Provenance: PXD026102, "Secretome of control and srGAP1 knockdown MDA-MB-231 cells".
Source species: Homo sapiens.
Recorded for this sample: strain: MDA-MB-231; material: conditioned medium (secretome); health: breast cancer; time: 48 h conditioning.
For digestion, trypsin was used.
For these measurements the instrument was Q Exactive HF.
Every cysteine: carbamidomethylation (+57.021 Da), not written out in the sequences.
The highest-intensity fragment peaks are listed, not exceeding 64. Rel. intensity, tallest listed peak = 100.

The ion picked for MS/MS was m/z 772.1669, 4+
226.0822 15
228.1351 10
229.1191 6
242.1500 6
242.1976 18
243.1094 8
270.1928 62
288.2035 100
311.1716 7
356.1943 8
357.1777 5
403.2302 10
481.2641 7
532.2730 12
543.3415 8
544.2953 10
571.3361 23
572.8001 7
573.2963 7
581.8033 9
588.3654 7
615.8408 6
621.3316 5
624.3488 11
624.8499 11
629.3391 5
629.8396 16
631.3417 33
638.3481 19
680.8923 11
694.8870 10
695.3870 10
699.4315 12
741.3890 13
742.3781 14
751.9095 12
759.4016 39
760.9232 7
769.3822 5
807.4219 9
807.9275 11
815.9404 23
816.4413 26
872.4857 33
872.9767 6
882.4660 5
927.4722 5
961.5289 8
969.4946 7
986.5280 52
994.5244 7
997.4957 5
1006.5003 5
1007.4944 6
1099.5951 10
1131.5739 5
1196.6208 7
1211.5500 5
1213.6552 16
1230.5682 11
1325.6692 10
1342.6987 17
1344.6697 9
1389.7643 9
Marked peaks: 288.2035 is y_2 +IR; 403.2302 is y_3 +D; 532.2730 is y_4 +E; 631.3417 is y_5 +V; 759.4016 is y_6 +Q; 872.4857 is y_7 +I; 986.5280 is y_8 +N; 1213.6552 is y_10 +NL; 1342.6987 is y_11 +E; 270.1928 is b_2 +RI; 571.3361 is b_5 +PGF; 699.4315 is b_6 +K; 961.5289 is b_8 +FD; 481.2641 is b_8²⁺; 581.8033 is b_10²⁺ +NS; 638.3481 is b_11²⁺ +L; 694.8870 is b_12²⁺ +I; 751.9095 is b_13²⁺ +N; 815.9404 is b_14²⁺ +Q; 544.2953 is b_14³⁺; 741.3890 is y_6-H2O; 742.3781 is y_6-NH3; 969.4946 is y_8-NH3; 1196.6208 is y_10-NH3; 1325.6692 is y_11-NH3; 572.8001 is b_10-H2O²⁺; 573.2963 is b_10-NH3²⁺; 629.3391 is b_11-H2O²⁺; 629.8396 is b_11-NH3²⁺; 807.4219 is b_14-NH3²⁺; 242.1976 is a_2; 543.3415 is a_5; 228.1351 is int IN; 229.1191 is int VE; 242.1500 is int QI; 243.1094 is int NQ; 356.1943 is int INQ; 357.1777 is int IEN; 695.3870 is b_12²⁺+i; 807.9275 is b_14-NH3²⁺+i; 816.4413 is b_14²⁺+i
Interpretation: RIPGFKFDNSLINQIENLNIQVEDIR
Estimated probability: 99%
Molecular formula: C137H221N39O42 | Theoretical neutral mass: 3084.6356 Da | Backbone bonds with an ion: 18 of 25 | Source protein: Lysyl oxidase homolog 2 (LOXL2, Q9Y4K0) | Protein's organism: Homo sapiens | Measured neutral mass: 3084.638 Da